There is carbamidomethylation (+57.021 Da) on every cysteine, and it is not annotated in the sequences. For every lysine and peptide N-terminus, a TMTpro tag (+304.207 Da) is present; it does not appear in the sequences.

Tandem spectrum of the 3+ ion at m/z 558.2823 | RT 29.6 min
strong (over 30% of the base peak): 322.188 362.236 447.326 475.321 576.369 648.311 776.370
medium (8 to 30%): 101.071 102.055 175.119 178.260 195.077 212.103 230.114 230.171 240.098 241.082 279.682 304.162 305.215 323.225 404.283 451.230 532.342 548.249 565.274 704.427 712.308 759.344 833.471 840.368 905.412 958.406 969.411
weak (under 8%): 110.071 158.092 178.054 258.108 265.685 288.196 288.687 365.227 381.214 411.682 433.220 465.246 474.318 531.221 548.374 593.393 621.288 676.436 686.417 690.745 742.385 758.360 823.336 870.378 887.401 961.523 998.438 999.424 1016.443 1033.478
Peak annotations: 175.119 y1, 322.188 y2, 451.230 y3, 565.274 y4, 712.308 y5, 840.368 y6, 969.411 y7, 362.236 b1, 475.321 b2, 576.369 b3, 704.427 b4, 833.471 b5, 961.523 b6, 158.092 y1-NH3, 433.220 y3-H2O, 548.249 y4-NH3, 648.311 y5-CH4SO, 776.370 y6-CH4SO, 823.336 y6-NH3, 411.682 y6-H2O++, 905.412 y7-CH4SO, 686.417 b4-H2O, 447.326 a2, 548.374 a3, 676.436 a4, 212.103 int(TQ-H2O), 230.114 int(TQ), 240.098 int(QE-H2O), 258.108 int(QE), 101.071 imm(Q), 102.055 imm(E), 305.215 intact tag
Best hit: GITQEQM(+15.99)NEFR
P(correct): 0.99
Lower-ranked matches: none close
Modified residues: oxidation on M7; Calculated monoisotopic mass: 1671.8211 Da; Matched intensity: 71%; Bond coverage: 10 of 10; Taxon: Mus musculus; Measured neutral mass: 1671.825 Da

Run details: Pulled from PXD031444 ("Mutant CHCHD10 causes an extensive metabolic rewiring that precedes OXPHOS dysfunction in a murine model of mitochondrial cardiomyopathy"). The sample derives from Mus musculus. The sample: material: heart. Cleaved with trypsin. Recorded with HCD fragmentation (instrument: Orbitrap Fusion Lumos).